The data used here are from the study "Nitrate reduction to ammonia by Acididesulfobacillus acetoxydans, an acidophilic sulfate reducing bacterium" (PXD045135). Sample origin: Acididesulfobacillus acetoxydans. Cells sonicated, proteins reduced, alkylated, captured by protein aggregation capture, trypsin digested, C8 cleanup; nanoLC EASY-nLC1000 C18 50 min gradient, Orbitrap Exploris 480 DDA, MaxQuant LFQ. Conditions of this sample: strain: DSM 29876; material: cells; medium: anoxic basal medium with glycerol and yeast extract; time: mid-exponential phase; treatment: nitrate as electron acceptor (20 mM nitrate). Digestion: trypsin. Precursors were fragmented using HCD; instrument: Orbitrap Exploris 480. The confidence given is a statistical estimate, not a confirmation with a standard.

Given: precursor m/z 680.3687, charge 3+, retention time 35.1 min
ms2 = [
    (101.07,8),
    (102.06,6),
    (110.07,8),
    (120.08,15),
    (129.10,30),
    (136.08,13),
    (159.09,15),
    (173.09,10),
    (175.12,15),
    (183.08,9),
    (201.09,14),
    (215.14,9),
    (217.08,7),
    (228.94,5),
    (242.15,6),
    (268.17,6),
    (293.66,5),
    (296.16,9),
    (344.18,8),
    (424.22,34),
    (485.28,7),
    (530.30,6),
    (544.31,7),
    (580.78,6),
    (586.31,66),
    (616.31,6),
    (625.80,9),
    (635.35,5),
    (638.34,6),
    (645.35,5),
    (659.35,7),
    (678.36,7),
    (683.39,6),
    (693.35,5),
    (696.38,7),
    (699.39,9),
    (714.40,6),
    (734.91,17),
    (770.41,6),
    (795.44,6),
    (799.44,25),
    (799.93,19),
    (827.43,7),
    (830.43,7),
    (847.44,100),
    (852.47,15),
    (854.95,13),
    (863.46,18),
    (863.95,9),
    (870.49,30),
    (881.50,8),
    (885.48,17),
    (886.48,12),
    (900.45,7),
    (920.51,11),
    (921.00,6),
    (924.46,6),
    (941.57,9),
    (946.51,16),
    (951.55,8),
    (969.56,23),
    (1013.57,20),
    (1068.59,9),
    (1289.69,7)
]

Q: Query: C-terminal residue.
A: It is arginine (R).

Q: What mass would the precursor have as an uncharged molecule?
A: M = (m/z − 1.00728) × 3 = 2038.084 Da.

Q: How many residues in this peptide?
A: 17 amino acid residues.

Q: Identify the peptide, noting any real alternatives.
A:
- EALQEIDQVKWIPAWGR (99%)

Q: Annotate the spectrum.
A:
| m/z | ion |
|---|---|
| 175.12 | y1 +R |
| 586.31 | y5 |
| 293.66 | y5^2+ |
| 699.39 | y6 +I |
| 885.48 | y7 +W |
| 1013.57 | y8 +K |
| 678.36 | y11^2+ +DQV |
| 734.91 | y12^2+ +I |
| 799.44 | y13^2+ +E |
| 863.46 | y14^2+ +Q |
| 201.09 | b2 +EA |
| 854.95 | y14-NH3^2+ |
| 946.51 | y16-H2O^2+ |
| 183.08 | b2-H2O |
| 296.16 | b3-H2O |
| 424.22 | b4-H2O |
| 924.46 | b16-NH3^2+ |
| 102.06 | a1 |
| 173.09 | a2 |
| 101.07 | imm. Q |
| 159.09 | imm. W |
Looks chimeric with: EIARPFVGVVNSYTELVPGHMHLR (4+, m/z 681.12): b6 714.40, y7 847.44, b8 870.49, b9 969.56